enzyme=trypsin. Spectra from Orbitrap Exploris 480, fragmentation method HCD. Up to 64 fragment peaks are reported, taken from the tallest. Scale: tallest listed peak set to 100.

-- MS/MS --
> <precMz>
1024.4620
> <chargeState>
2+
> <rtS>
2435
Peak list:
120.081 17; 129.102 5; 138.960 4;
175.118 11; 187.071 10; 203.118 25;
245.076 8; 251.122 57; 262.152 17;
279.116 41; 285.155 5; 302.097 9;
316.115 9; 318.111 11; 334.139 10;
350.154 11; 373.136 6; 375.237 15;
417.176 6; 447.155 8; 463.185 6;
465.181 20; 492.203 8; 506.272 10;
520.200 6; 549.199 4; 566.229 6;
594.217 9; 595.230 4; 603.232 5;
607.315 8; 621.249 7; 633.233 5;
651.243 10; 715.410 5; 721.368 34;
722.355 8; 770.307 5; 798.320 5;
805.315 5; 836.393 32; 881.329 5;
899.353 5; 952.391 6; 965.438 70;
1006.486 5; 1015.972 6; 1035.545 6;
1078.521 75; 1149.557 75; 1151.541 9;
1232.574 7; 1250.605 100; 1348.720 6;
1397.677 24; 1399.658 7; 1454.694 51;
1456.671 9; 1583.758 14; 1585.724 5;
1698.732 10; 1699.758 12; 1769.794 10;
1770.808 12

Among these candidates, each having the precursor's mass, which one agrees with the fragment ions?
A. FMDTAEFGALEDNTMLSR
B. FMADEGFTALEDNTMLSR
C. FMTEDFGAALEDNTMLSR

B, peptide FMADEGFTALEDNTMLSR.

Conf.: almost certain, 99%
Matched peaks: [(120.081, "immonium F"), (175.118, "y_1"), (187.071, "internal-AD"), (245.076, "internal-DE"), (251.122, "a_2"), (262.152, "y_2"), (279.116, "b_2"), (302.097, "internal-DEG"), (316.115, "internal-ADE"), (318.111, "internal-MAD"), (334.139, "internal-EGF"), (350.154, "b_3"), (373.136, "internal-ADEG"), (375.237, "y_3"), (447.155, "internal-MADE"), (465.181, "b_4"), (506.272, "y_4"), (566.229, "a_5"), (594.217, "b_5"), (607.315, "y_5"), (633.233, "b_6-H2O"), (651.243, "b_6"), (721.368, "y_6"), (798.320, "b_7"), (836.393, "y_7"), (899.353, "b_8"), (952.391, "b_9-H2O"), (965.438, "y_8"), (1078.521, "y_9"), (1149.557, "y_10"), (1250.605, "y_11"), (1397.677, "y_12"), (1454.694, "y_13"), (1583.758, "y_14"), (1769.794, "y_16"), (1770.808, "y_16 M+1")]